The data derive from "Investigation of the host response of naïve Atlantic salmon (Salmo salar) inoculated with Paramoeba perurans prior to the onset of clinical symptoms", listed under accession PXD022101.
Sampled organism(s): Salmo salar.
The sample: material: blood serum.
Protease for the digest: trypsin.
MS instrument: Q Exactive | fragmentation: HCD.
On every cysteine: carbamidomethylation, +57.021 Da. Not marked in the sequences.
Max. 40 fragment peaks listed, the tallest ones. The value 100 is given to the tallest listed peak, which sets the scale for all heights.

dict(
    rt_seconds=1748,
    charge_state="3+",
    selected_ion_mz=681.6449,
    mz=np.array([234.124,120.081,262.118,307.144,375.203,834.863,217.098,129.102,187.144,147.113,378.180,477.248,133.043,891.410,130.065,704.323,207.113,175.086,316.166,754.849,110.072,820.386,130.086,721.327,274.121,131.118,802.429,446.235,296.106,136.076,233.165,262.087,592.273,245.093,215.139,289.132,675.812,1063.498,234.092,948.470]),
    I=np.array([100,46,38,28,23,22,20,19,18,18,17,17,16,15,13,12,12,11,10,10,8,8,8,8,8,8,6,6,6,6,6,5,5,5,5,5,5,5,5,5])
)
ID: NFLCTGGTEDKVEDVACK (prob. 99%)
PTMs: only the fixed ones
Mass error: +2.1 ppm
Explained intensity: 75%
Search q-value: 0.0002
Protein: C3/C5 convertase (LOC106569366, A0ABM3CUK0)
Protein positions: 664-681
Neutral mass: 2041.913 Da
Order not fixed by the main ion series: N1-F2, G7-E9, V12-E13
Peaks accounted for: 147.113 [y1] | 307.144 [y2] | 378.180 [y3] | 477.248 [y4] | 592.273 [y5] | 820.386 [y7] | 948.470 [y8] | 1063.498 [y9] | 675.812 [y12++] | 704.323 [y13++] | 754.849 [y14++] | 834.863 [y15++] | 891.410 [y16++] | 262.118 [b2] | 375.203 [b3] | 129.102 [y1-H2O] | 130.086 [y1-NH3] | 289.132 [y2-H2O] | 245.093 [b2-NH3] | 234.124 [a2] | 234.092 [internal CT-CO] | 262.087 [internal CT] | 274.121 [internal LC] | 120.081 [immonium F] | 133.043 [immonium C(cam)]